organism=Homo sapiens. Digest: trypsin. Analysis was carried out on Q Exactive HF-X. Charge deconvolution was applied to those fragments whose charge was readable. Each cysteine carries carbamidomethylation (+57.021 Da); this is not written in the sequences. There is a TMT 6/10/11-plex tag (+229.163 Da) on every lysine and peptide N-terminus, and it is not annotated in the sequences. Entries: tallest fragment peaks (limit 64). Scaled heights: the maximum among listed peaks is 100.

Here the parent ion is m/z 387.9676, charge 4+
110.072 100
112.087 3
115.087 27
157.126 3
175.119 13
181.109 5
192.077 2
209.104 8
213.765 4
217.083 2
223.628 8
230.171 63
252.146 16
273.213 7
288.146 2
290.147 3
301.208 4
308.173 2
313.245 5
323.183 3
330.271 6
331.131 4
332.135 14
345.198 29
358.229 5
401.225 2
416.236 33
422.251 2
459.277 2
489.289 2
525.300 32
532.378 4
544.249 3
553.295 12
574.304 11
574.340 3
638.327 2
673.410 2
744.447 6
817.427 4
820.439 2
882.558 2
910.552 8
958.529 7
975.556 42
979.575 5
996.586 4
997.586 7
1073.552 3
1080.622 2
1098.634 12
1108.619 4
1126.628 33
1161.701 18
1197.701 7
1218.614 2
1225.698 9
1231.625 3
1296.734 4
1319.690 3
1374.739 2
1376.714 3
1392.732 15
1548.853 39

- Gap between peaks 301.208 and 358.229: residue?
  Subtraction gives 57.021, which matches the residue mass of glycine (G) (57.021).

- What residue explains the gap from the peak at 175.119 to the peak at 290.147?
  They sit 115.028 apart, and that matches aspartate (D) (residue mass 115.027).

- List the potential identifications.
  AGTDGKDRDR - very strong, 99%

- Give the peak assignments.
  112.087: R-NH3 immonium, 175.119: y1, 223.628: y3^2, 230.171: whole tag, 273.213: a1, 290.147: y2, 301.208: b1, 358.229: b2, 459.277: b3, 544.249: y4-NH3, 574.304: b4, 958.529: y6-NH3, 975.556: y6, 1073.552: y7-NH3, 1231.625: y9-NH3, 1374.739: b9, 1548.853: precursor

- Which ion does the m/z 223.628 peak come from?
  The ion y3^2 accounts for m/z 223.628: the last 3 residues (RDR), charge 2+.

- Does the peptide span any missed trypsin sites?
  Count: 2. Location: after K6 and R8.